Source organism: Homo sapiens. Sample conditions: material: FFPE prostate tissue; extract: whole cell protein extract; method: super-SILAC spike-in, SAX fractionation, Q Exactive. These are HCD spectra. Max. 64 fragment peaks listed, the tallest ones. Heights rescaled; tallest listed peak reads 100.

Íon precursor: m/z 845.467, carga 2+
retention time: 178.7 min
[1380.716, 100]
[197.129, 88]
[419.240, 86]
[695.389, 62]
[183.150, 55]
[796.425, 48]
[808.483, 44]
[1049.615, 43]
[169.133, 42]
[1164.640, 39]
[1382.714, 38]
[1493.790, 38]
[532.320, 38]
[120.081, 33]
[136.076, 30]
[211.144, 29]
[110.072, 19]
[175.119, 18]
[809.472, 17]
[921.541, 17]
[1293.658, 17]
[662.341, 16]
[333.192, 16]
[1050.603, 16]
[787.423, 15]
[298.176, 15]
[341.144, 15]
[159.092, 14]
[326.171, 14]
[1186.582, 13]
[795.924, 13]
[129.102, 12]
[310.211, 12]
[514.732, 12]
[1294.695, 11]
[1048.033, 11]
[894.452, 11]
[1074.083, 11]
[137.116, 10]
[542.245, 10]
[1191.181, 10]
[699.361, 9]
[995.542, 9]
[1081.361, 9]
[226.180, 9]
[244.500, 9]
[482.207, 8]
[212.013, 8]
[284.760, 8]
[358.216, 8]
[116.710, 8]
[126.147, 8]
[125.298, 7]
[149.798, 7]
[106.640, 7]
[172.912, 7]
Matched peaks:
m/z 175.12: y1 +R
m/z 419.24: y3 +PF
m/z 532.32: y4 +L
m/z 695.39: y5 +Y
m/z 808.48: y6 +L
m/z 921.54: y7 +L
m/z 1049.62: y8 +Q
m/z 1164.64: y9 +D
m/z 1380.72: y11 +SE
m/z 1493.79: y12 +L
m/z 795.92: y13++ +P
m/z 197.13: b2 +VP
m/z 310.21: b3 +L
m/z 995.54: b9
m/z 787.42: y13-NH3++
m/z 169.13: a2
m/z 183.15: internal-PL-CO
m/z 211.14: internal-PL
m/z 298.18: internal-PLS
m/z 542.25: internal-PLSED
m/z 120.08: imm. F
m/z 136.08: imm. Y
Candidate: VPLSEDQLLYLPFR
Reliability: 0.99
Formula: C80H124N18O22; Explained intensity: 65%; Bond coverage: 11 of 13; Protein match: Prostatic acid phosphatase (ACP3, P15309); Position in protein: 146-159; Observed mass: 1688.919 Da